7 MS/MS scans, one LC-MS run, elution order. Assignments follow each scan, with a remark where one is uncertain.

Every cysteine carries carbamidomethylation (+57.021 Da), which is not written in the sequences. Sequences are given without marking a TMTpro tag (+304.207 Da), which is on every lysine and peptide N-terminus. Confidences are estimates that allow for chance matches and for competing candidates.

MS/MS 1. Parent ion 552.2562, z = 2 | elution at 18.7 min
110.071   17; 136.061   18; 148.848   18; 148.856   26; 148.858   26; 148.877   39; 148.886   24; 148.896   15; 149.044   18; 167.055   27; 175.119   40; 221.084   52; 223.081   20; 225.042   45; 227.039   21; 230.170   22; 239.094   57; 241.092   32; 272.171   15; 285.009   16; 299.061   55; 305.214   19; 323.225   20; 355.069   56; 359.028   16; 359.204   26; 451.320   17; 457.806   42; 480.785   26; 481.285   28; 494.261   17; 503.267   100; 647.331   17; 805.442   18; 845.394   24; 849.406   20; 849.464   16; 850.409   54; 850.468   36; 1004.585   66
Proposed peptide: S(ph)ESGSPR
Probability: 0.80
Alternative assignments: SES(ph)GSPR (0.15)
The fragments leave the site open.
Protein: MKIAA3013 protein (Scaf11, Q6ZPE9) | Precursor neutral mass: 1102.498 Da
Annotated peaks (first sequence): y1 175.119, y2 272.171, y3 359.204, y5 503.267, b4-H3PO4 647.331, cleaved tag 305.214

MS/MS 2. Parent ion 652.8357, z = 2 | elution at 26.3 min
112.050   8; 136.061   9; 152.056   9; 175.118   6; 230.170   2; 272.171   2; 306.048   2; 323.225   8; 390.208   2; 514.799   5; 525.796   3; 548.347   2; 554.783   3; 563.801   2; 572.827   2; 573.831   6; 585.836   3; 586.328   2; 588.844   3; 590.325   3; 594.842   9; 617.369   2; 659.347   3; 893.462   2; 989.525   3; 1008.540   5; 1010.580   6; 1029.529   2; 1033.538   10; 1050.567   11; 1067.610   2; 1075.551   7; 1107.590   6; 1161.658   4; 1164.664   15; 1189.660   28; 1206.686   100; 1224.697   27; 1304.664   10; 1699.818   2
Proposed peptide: SRS(ph)LSGTGR
Probability: 0.85
Alternative assignments: none
Elemental formula: C43[13C]7H91N16[15N]2O20P | Precursor neutral mass: 1303.657 Da
Annotated peaks: y1 175.118, y4 390.208, y6 590.325, b2 548.347, y7-H3PO4 659.347, b3-H3PO4 617.369, precursor 1304.664

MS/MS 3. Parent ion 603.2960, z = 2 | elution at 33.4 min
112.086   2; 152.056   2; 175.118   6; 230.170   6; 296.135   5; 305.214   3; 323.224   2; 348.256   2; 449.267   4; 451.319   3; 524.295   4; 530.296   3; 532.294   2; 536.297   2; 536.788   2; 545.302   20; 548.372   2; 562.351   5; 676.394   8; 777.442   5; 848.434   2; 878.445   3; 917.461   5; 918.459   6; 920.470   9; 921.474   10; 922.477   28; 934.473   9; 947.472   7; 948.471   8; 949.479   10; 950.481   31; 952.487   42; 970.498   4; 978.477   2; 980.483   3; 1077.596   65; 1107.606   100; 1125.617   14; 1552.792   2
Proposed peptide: GSLNTSS(ph)R
Probability: 0.45
Alternative assignments: GSLNTS(ph)SR (0.40)
The fragments leave the site open.
Protein: Protein WWC2 (Wwc2, Q6NXJ0) | Precursor neutral mass: 1204.577 Da
Annotated peaks (first sequence): y1 175.118, b2 449.267, b3 562.351, b4 676.394, b5 777.442, R-NH3 immonium 112.086, cleaved tag 305.214

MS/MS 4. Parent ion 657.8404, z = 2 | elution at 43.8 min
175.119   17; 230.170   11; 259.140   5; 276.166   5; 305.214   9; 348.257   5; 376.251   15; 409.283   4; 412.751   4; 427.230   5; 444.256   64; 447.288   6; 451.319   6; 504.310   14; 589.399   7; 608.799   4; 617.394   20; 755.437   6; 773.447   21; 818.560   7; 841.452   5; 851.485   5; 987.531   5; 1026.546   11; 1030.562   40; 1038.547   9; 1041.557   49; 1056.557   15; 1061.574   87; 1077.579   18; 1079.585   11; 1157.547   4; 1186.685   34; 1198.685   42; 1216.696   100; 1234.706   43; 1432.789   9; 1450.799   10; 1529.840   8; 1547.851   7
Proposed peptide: AAGISS(ph)PATR
Probability: 0.90
Alternative assignments: AAGIS(ph)SPATR (0.10)
The fragments leave the site open.
Elemental formula: C46[13C]7H93N14[15N]2O20P | Protein: Unconventional myosin-IXb (Myo9b, Q9QY06) | Precursor neutral mass: 1313.666 Da
Annotated peaks (first sequence): y1 175.119, y2 276.166, y4 444.256, b1 376.251, b2 447.288, b3 504.310, b4 617.394, y2-NH3 259.140, y4-NH3 427.230, y9-H3PO4 841.452, b6-H3PO4 773.447, a1 348.257, a4 589.399, cleaved tag 305.214

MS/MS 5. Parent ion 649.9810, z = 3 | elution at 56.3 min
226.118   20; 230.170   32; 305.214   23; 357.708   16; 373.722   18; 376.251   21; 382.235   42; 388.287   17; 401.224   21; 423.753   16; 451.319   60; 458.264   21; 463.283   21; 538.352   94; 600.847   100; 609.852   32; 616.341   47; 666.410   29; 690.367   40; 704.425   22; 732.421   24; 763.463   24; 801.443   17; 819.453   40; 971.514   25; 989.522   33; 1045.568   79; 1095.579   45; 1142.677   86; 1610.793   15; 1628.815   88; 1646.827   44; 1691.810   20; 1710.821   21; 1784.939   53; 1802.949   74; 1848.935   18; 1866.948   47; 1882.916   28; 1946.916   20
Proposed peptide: ASLS(ph)SSST(ph)PQSK
Probability: 0.45
Alternative assignments: ASLSS(ph)SST(ph)PQSK (0.35); ASLSSS(ph)ST(ph)PQSK (0.05); ASLSSSS(ph)T(ph)PQSK (0.05)
The fragments leave the site open.
Protein: Disabled homolog 2 (Dab2, P98078) | Precursor neutral mass: 1946.921 Da
Annotated peaks (first sequence): y1 451.319, y2 538.352, y3 666.410, y4 763.463, y4^2 382.235, b1 376.251, b2 463.283, y4-NH3^2 373.722, y5-H3PO4^2 423.753, b5-H3PO4 732.421, b6-H3PO4 819.453, cleaved tag 305.214

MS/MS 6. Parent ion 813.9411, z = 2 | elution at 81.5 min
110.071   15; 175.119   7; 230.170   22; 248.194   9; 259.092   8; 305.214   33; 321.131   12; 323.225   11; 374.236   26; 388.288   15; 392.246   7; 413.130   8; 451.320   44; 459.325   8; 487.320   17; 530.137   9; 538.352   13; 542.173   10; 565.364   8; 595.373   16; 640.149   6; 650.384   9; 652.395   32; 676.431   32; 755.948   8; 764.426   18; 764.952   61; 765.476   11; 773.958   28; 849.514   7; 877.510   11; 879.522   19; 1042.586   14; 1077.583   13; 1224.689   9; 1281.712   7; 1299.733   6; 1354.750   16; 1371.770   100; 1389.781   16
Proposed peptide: S(ph)LYNLGGSK
Probability: 0.99
Alternative assignments: none
Elemental formula: C57[13C]14H118N13[15N]4O23P | Protein: Keratin, type II cytoskeletal 5 (KRT5, P13647) | Precursor neutral mass: 1625.868 Da
Annotated peaks: y1 451.320, y2 538.352, y3 595.373, y4 652.395, y5 765.476, y6 879.522, y7 1042.586, y5-H2O^2 374.236, b2-H3PO4 487.320, b3-H3PO4 650.384, b4-H3PO4 764.426, b5-H3PO4 877.510, precursor-H3PO4^2 764.952, cleaved tag 305.214

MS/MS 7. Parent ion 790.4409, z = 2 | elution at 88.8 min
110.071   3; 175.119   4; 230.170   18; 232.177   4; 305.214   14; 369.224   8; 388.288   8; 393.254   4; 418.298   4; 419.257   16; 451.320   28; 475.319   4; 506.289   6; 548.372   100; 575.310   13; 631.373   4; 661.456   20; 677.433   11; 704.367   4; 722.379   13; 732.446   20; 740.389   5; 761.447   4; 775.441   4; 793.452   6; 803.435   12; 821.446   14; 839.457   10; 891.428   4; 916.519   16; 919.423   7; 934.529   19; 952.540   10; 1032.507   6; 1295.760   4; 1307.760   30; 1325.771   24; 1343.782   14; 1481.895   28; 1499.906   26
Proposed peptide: NSS(ph)FVLPK
Probability: 0.98
Alternative assignments: none
Elemental formula: C57[13C]14H117N12[15N]4O21P | Protein: Ras and Rab interactor 2 (Rin2, Q9D684) | Precursor neutral mass: 1578.867 Da
Annotated peaks: y1 451.320, y2 548.372, y3 661.456, b1 419.257, b2 506.289, b5 919.423, b6 1032.507, b3-H3PO4 575.310, b4-H3PO4 722.379, b5-H3PO4 821.446, b6-H3PO4 934.529, a5 891.428, cleaved tag 305.214

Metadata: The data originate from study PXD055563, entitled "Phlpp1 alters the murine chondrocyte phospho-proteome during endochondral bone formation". The biological material was derived from Mus musculus. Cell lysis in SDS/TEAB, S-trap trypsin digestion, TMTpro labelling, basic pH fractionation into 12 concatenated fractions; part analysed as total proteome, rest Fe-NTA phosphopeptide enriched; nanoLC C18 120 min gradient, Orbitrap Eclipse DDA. Sample details: material: chondrocytes; extract: phosphopeptide enriched (Fe-NTA); fraction: 04. Proteolysis was carried out with trypsin.